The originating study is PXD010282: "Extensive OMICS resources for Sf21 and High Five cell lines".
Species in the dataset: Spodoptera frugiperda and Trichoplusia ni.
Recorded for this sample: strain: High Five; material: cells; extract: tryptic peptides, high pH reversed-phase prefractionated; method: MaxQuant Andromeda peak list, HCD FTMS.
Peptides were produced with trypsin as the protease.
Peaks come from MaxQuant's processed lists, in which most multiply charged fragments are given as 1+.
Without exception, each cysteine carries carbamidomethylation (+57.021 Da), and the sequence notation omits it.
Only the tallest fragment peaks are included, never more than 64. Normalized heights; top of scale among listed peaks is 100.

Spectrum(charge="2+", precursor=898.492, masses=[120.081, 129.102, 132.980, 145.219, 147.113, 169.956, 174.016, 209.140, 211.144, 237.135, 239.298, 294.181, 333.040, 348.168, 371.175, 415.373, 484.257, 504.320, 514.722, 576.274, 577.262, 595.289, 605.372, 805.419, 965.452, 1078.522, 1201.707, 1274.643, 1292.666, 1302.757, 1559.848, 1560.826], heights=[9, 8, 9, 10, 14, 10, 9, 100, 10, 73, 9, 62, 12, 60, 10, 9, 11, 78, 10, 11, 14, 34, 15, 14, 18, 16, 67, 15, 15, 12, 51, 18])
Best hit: HVEQTPLCILTPIFK - 0.99
Mods: only the fixed ones; Formula: C83H134N20O22S; Share of listed intensity explained: 87%; Bonds covered: 10 of 14; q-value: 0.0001; Taxon: Trichoplusia ni; Order not shown by the fragments: H1-V2, E3-Q4, P6-L7, P12-I13
Ions assigned:
147.113	y1
294.181	y2
504.320	y4
605.372	y5
1201.707	y10
1302.757	y11
1559.848	y13
237.135	b2
595.289	b5
805.419	b7
965.452	b8
1078.522	b9
1292.666	b11
129.102	y1-H2O
348.168	b3-H2O
577.262	b5-H2O
1274.643	b11-H2O
209.140	a2
211.144	int PL
371.175	int PLC
484.257	int PLCI
120.081	immonium F